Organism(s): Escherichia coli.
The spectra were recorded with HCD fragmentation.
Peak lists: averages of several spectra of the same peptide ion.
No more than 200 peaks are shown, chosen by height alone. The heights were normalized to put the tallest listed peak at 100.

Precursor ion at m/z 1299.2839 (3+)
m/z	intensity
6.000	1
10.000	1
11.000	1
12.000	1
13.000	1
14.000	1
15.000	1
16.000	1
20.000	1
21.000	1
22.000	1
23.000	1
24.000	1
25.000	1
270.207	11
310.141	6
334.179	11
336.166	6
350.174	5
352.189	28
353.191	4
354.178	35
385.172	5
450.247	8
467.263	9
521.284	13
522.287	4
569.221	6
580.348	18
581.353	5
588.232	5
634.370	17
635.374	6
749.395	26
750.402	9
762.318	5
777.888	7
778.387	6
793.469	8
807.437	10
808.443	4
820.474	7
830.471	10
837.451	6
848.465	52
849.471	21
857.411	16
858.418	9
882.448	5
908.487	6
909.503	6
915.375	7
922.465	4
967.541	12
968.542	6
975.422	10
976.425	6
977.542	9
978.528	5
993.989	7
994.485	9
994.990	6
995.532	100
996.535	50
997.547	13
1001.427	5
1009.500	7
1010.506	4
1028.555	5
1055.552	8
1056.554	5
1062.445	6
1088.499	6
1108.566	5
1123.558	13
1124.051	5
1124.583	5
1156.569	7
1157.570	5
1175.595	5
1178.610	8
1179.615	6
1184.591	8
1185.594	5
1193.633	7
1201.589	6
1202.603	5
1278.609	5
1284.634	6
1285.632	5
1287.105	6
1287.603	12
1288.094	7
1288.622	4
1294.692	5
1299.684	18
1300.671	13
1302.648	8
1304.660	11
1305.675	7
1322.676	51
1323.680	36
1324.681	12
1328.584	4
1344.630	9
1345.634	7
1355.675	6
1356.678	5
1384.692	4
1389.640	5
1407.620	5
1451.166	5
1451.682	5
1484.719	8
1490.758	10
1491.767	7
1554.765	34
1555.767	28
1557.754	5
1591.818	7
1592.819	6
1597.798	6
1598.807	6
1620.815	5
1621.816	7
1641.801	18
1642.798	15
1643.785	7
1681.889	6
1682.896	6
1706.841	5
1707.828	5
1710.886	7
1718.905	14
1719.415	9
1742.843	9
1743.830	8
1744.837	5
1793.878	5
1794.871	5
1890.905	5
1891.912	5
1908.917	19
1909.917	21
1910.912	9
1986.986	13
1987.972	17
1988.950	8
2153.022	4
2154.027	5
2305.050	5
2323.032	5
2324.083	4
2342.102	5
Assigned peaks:
354.178	y3
467.263	y4
580.348	y5
1890.905	y16
2305.050	y20
1287.603	y23(2+)
1451.166	y26(2+)
450.247	b5
521.284	b6
634.370	b7
749.395	b8
848.465	b9
995.532	b10
1193.633	b12
1322.676	b13
1490.758	b15
1591.818	b16
1706.841	b17
1793.878	b18
1908.917	b19
2153.022	b21
336.166	y3-H2O
1328.584	y11-NH3
1304.660	b13-H2O
1988.950	b20-NH3
2324.083	b23-NH3
820.474	a9
967.541	a10
1294.692	a13
385.172	internal-PATN[+0.9840]
762.318	internal-PLC[+57.0215]EFD
522.287	b6 iso1
581.353	y5 iso1
635.374	b7 iso1
750.402	b8 iso1
849.471	b9 iso1
968.542	a10 iso1
996.535	b10 iso1
997.547	b10 iso2
1288.094	y23(2+) iso1
1305.675	b13-H2O iso1
1323.680	b13 iso1
1324.681	b13 iso2
1451.682	y26(2+) iso1
1491.767	b15 iso1
1592.819	b16 iso1
1707.828	b17 iso1
1794.871	b18 iso1
1891.912	y16 iso1
1909.917	b19 iso1
1910.912	b19 iso2
2154.027	b21 iso1
Peptide call: HLAGAAIDVFPTEPATN[+0.9840]SDPFTSPLC[+57.0215]EFDN[+0.9840]VLLTPH - 0.99
Mods: deamidation on N17, carbamidomethylation on C26 and deamidation on N30; Chemical formula: C175H259N41O58S; Theoretical neutral mass: 3894.8298 Da; Matched intensity: 50%; Bond coverage: 18 of 35; Protein match: D-3-phosphoglycerate dehydrogenase (serA, P0A9T0); Location: 257-292; Organism: Escherichia coli; Residues the ladder does not order: H1-A5, P11-T12, P14-A15, T22-V31, T34-H36